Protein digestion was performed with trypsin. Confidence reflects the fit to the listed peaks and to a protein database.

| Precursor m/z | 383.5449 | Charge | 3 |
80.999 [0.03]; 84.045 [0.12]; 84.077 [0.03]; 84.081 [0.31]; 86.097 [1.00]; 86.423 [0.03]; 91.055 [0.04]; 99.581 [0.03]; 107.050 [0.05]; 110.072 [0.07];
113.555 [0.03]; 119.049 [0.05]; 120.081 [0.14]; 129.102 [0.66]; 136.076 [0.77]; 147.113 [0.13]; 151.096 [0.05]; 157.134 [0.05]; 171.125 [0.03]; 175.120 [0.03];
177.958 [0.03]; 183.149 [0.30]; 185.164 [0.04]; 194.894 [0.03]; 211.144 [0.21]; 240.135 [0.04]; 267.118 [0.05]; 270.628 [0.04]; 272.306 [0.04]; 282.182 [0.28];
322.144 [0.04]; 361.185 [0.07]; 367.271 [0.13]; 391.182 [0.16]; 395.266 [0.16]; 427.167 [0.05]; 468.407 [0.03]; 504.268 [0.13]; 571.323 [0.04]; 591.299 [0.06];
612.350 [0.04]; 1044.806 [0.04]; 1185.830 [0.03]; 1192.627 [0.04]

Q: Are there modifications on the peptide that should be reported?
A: No, none.

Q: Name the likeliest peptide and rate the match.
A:
1. IPIAYSLKED [very strong, 98%]

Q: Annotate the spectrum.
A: 84.045 [immonium E-H2O] | 84.081 [immonium K-NH3] | 86.097 [immonium L/I] | 136.076 [immonium Y] | 183.149 [a2] | 211.144 [b2] | 282.182 [internal PIA] | 367.271 [a4] | 391.182 [y3] | 395.266 [b4] | 504.268 [y4] | 591.299 [y5]

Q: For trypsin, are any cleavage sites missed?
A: It contains 1, located after K8.

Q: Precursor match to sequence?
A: The computed m/z is 383.5448; the error is therefore +0.3 ppm.